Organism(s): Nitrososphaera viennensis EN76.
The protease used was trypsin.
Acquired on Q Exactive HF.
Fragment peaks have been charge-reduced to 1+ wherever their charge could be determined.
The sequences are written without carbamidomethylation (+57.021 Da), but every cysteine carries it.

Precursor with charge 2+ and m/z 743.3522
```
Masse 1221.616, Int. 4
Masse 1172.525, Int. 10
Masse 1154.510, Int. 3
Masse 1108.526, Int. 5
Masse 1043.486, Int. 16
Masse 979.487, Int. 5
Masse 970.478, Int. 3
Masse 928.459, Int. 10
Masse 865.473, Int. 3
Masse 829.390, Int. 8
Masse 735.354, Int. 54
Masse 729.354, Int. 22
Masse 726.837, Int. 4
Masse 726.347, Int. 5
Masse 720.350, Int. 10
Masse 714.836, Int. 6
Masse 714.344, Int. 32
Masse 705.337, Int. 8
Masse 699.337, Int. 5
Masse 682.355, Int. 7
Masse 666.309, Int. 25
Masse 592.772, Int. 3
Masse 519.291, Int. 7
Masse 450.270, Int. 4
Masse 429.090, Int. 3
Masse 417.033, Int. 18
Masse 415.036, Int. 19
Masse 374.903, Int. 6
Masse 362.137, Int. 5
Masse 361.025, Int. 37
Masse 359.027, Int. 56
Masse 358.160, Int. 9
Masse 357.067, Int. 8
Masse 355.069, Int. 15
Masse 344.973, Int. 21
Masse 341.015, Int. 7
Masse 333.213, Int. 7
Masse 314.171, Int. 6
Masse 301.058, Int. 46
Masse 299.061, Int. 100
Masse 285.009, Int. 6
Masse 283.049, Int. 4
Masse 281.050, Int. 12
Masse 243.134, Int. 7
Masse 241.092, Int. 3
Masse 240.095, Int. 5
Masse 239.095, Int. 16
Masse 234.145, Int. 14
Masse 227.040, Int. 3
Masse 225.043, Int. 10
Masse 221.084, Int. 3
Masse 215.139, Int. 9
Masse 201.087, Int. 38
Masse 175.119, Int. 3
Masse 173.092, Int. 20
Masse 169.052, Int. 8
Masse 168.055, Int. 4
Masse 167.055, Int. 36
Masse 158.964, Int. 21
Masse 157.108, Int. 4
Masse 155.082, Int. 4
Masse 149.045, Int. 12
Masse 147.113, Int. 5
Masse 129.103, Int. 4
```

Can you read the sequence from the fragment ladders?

With m/z 743.3522 and charge 2+, the precursor has a neutral mass of 1484.690 Da.

From the C-terminus, the y series, with water plus one proton (19.018) as its origin:
y1 147.113: +128.095 = K
y2 234.145: +87.032 = S
y3 333.213: +99.068 = V
y4 519.291: +186.078 = W
y5 682.355: +163.064 = Y
y6 829.390: +147.035 = M(+15.99)
y7 928.459: +99.069 = V
y8 1043.486: +115.027 = D
y9 1172.525: +129.039 = E
From the last y ion to the whole peptide (MH+): 313.17 = an unresolved gap

b series | from N-terminus | start H+ (1.007):
b2 201.087: +200.080 = tentatively A + E, order unknown
b3 314.171: +113.084 = L/I

Combined: [gap 200.080]LEDVM[Oxidation]YWVSK. These steps give only the mass of each gap. Read L as L or I.

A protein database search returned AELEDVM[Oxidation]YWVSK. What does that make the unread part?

AE weighs 200.080, for the gap of 200.080.
Total: 1484.686 Da calculated, 1484.690 Da from the precursor.

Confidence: very high
Annotated peaks: y1 = 147.113 | y2 = 234.145 | y3 = 333.213 | y4 = 519.291 | y5 = 682.355 | y6 = 829.390 | y7 = 928.459 | y8 = 1043.486 | y9 = 1172.525 | b2 = 201.087 | b3 = 314.171 | y1-H2O = 129.103 | y8-CH4SO = 979.487 | y9-CH4SO = 1108.526 | y9-H2O = 1154.510 | y10-CH4SO = 1221.616 | a2 = 173.092